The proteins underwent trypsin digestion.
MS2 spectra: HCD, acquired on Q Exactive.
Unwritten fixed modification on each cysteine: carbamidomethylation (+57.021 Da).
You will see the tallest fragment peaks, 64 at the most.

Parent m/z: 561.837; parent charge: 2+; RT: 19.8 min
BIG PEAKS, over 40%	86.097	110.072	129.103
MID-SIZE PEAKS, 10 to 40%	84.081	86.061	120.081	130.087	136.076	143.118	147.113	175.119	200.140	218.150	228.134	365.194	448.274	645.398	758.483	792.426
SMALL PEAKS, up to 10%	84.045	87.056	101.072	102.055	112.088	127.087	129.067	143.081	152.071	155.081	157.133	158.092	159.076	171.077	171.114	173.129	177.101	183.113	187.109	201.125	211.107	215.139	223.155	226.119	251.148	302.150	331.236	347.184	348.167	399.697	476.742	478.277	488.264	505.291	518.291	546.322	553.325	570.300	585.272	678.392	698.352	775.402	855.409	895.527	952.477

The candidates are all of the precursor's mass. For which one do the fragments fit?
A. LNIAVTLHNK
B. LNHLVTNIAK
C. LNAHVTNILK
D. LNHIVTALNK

B: LNHLVTNIAK.

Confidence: confident
Interpreted peaks: 84.081 (imm K-NH3), 86.097 (imm L/I), 87.056 (imm N), 110.072 (imm H), 129.103 (y1-H2O), 130.087 (y1-NH3), 147.113 (y1), 200.140 (a2), 201.125 (y2-NH3), 211.107 (b2-NH3), 218.150 (y2), 223.155 (internal HL-CO), 228.134 (b2), 251.148 (internal HL), 331.236 (y3), 347.184 (b3-H2O), 348.167 (b3-NH3), 365.194 (b3), 448.274 (y8(2+)), 478.277 (b4), 505.291 (y9(2+)), 546.322 (y5), 553.325 (p-NH3(2+)), 645.398 (y6), 678.392 (b6), 758.483 (y7), 775.402 (b7-NH3), 792.426 (b7), 895.527 (y8)